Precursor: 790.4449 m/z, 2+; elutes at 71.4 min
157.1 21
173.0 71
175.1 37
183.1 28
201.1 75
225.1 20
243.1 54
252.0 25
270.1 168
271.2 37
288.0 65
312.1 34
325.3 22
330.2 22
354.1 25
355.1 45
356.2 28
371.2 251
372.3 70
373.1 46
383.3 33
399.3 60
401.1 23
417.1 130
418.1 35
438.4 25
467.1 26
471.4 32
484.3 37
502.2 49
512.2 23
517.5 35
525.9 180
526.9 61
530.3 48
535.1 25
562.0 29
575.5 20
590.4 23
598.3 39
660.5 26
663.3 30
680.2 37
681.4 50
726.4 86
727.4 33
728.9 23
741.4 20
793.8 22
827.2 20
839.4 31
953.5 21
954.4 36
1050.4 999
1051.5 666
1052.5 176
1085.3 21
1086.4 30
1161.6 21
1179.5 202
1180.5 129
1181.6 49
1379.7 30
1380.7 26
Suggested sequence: ISSLEPNLQNIPVR (0.99)
Molecular formula: C69H118N20O22 | Calculated monoisotopic mass: 1578.8730 Da | Matched intensity: 73% | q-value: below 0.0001 | Taxon: Filifactor alocis | Observed mass: 1578.875 Da | Order not fixed by the main ion series: I1-S2, P12-V13
Annotated peaks:
* 1050.4 = y9
* 1051.5 = y9 isotope
* 371.2 = y3
* 1179.5 = y10
* 525.9 = y9++
* 270.1 = b3-H2O
* 1180.5 = y10 isotope
* 726.4 = y6
* 201.1 = b2
* 173.0 = a2
* 372.3 = y3 isotope
* 288.0 = b3
* 502.2 = a5
* 530.3 = b5
* 598.3 = y5
* 175.1 = y1
* 484.3 = y4
* 383.3 = b4-H2O
* 727.4 = y6 isotope
* 839.4 = y7
* 1379.7 = y12
* 183.1 = b2-H2O
* 1380.7 = y12 isotope
* 354.1 = y3-NH3
* 401.1 = b4
* 590.4 = y10++
* 512.2 = b5-H2O
* 953.5 = y8
* 1161.6 = y10-H2O
* 157.1 = y1-H2O
* 741.4 = b7

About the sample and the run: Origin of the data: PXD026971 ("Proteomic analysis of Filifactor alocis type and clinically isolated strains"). Sample source (organism): Filifactor alocis. Peptides were generated by digestion with trypsin. Spectra were acquired by HCD fragmentation; the instrument was Orbitrap Fusion. The fragment scans are low resolution (about ±0.5 m/z).